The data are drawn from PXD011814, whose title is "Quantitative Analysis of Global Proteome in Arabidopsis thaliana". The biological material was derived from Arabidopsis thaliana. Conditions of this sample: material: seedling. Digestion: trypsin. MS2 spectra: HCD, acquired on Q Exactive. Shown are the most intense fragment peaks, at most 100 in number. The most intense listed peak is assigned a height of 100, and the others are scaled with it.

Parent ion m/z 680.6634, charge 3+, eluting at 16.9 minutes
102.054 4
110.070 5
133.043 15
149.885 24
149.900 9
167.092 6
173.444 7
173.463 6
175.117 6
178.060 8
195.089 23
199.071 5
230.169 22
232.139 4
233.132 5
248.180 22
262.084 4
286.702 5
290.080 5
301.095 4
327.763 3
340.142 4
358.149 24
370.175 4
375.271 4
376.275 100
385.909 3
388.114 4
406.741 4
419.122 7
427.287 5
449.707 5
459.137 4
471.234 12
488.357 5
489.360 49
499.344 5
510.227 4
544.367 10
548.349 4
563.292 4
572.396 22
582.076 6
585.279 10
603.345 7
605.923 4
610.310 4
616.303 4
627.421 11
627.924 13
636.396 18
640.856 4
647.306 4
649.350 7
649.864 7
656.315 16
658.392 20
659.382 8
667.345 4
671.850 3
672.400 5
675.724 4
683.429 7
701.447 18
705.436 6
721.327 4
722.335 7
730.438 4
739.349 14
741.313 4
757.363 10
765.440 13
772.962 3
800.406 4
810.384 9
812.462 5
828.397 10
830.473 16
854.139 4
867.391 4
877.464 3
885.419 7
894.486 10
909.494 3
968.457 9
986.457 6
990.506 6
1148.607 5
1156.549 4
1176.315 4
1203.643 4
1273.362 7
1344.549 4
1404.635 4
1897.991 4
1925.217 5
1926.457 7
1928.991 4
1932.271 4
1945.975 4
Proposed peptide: GHYLNATAGTC(+57.02)EEM(+15.99)IK(+229.16)
Certainty: possible, 50%
Alternative assignments: GHYLNATAGTC(+57.02)EEM(+15.99)LK(+229.16) [possible, 50%]
These differ only by I and L, which have the same mass.
Observed mass: 2038.968 Da
Fragment ions, taking the likeliest candidate:
102.05  imm(E)
110.07  imm(H)
133.04  imm(C(cam))
167.09  a2
195.09  b2
230.17  whole tag
262.08  int(TC(+57.02))
290.08  int(C(+57.02)E)
340.14  b3-H2O
358.15  b3
370.18  b7-H2O++
376.28  y1
419.12  int(C(+57.02)EE)
471.23  b4
489.36  y2
572.40  y3-CH4SO
585.28  b5
636.40  y3
656.32  b6
739.35  b7-H2O
757.36  b7
765.44  y4
800.41  a8
810.38  b8-H2O
828.40  b8
877.46  y5-NH3
885.42  b9
894.49  y5
968.46  b10-H2O
986.46  b10
990.51  y6-CH4SO